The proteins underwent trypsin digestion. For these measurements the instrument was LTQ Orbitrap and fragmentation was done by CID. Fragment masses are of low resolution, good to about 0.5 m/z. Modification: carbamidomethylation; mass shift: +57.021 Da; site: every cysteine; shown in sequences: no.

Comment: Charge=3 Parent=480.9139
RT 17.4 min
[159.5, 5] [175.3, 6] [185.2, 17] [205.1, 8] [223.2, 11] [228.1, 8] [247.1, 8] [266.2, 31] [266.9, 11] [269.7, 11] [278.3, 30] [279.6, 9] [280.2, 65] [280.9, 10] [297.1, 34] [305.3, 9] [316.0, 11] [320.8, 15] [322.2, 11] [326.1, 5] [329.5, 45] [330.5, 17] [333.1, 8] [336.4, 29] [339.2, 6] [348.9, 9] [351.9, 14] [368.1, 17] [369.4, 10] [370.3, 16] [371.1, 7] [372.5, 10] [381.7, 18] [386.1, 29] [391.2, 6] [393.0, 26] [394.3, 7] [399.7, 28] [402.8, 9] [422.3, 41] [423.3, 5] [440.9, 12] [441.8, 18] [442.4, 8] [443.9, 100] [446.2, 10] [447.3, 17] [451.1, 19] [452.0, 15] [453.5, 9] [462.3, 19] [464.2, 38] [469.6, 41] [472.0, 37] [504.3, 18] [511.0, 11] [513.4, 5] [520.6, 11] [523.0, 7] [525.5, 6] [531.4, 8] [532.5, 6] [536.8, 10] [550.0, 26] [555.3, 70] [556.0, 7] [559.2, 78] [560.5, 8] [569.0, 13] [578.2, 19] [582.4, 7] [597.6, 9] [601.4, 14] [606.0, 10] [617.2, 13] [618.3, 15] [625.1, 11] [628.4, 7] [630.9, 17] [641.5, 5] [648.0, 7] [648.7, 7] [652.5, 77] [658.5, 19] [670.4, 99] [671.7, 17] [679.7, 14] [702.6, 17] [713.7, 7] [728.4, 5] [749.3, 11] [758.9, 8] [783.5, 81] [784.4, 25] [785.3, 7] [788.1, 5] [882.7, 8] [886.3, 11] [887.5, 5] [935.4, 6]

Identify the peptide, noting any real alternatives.
HANVHVIDWHGR
Chance of being right: 99%

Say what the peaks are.
y1	175.3
y4^2	278.3
b5^2	280.2
b3-H2O	305.3
b6^2	329.5
b4	422.3
b4+i	423.3
y7^2	441.8
b8^2	443.9
a5	531.4
b9^2	536.8
y4	555.3
b5	559.2
y10^2	617.2
y11^2	652.5
b6	658.5
y5	670.4
y6	783.5
y6+i	784.4
y7	882.7

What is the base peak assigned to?
At m/z 443.9 the ion is b8^2, which denotes the first 8 residues (HANVHVID), charge 2+.

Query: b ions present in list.
b4, b5, b6, b8 and b9.

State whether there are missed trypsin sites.
None present.